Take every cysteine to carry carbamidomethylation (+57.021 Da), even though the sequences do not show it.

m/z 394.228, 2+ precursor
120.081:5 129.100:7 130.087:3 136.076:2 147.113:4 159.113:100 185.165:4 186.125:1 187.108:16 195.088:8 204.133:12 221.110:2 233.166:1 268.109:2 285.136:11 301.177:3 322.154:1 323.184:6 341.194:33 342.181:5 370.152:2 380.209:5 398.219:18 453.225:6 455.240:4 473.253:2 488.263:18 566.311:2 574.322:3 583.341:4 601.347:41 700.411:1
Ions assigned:
147.11,y_1 +K
204.13,y_2 +G
341.19,y_3 +H
488.26,y_4 +F
601.35,y_5 +L
301.18,y_5(2+)
700.41,y_6 +V
187.11,b_2 +SV
130.09,y_1-17
186.13,y_2-18
323.18,y_3-18
566.31,b_5-18
159.11,a_2
195.09,int HG
285.14,int FH
398.22,int LFH
455.24,int LFHG
120.08,immonium F
Rank 1: SVLFHGK, probability 0.99
Mods: none; Chemical formula: C37H58N10O9; Calculated monoisotopic mass: 786.4388 Da; Matched intensity: 86%; Cleavages seen: 6 of 6; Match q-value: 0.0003; From protein: DegT/DnrJ/EryC1/StrS family protein (BruAb1_1588, Q57BS1); Position in protein: 215-221; Precursor neutral mass: 786.441 Da; Order not shown by the fragments: none

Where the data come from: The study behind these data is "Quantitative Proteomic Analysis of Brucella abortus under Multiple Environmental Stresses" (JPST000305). Source species: Brucella abortus. The digesting enzyme was trypsin. Analysis was carried out on Q Exactive.